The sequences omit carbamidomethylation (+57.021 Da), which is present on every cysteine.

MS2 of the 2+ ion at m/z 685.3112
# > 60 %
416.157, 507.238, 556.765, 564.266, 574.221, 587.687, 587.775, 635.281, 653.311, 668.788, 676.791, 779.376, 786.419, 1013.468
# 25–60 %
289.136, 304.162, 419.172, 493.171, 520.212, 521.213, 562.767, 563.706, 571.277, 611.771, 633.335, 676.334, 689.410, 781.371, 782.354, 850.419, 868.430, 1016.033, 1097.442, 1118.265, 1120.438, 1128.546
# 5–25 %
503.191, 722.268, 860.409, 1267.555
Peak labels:
* 304.162 = y2
* 779.376 = y7
* 850.419 = y8
* 1013.468 = y9
* 507.238 = y9++
* 571.277 = y10++
* 520.212 = b4
* 562.767 = y10-NH3++
* 503.191 = b4-NH3
* 574.221 = b5-NH3
* 653.311 = prec-CH4SO++
* 676.791 = prec-NH3++
Ranked matches:
1) NNQYAM[Oxidation]GTAVER (likely)

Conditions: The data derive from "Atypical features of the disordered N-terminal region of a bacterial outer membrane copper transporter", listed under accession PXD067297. Species of origin: Caulobacter vibrioides NA1000. Experimental condition: strain: NA1000; medium: PYE. Digestion enzyme: trypsin. The measurements were made on timsTOF Pro.